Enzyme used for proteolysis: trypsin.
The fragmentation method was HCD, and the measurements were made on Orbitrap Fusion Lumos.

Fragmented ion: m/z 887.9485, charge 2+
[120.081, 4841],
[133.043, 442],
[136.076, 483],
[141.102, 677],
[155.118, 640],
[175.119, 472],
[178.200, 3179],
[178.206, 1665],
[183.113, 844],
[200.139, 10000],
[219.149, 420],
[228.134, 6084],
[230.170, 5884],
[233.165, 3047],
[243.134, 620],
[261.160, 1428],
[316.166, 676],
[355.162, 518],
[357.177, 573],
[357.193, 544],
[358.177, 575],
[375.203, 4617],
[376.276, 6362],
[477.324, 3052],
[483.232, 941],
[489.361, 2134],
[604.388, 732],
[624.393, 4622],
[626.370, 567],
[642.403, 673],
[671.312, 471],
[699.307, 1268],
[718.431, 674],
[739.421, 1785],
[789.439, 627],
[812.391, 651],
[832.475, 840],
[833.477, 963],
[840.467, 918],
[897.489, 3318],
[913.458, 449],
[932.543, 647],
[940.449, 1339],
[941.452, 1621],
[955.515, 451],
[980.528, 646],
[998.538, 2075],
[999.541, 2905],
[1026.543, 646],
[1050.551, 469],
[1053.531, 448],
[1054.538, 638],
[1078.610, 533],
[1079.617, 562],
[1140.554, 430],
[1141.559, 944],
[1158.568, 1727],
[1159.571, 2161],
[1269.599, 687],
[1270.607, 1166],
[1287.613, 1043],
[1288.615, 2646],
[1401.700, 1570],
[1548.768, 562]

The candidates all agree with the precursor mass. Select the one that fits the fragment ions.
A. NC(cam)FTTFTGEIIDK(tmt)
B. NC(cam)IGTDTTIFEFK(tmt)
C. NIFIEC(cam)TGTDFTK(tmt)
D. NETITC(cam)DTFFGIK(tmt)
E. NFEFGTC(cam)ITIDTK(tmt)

Answer: C
How many b and y ions match? 2 for A, 1 for B, 11 for C, 2 for D and 3 for E.

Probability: 0.99
Marked peaks: {"imm F": 120.081, "imm C(cam)": 133.043, "a2": 200.139, "b2": 228.134, "tag ion": 230.170, "int(IF-CO)": 233.165, "int(IE)": 243.134, "int(IF)": 261.160, "b3-H2O": 357.193, "b3-NH3": 358.177, "b3": 375.203, "y1": 376.276, "y2": 477.324, "y3": 624.393, "y4": 739.421, "y5": 840.467, "y6": 897.489, "y7-H2O": 980.528, "y7": 998.538, "y8-H2O": 1140.554, "y8": 1158.568, "y8 iso1": 1159.571, "y9-H2O": 1269.599, "y9": 1287.613}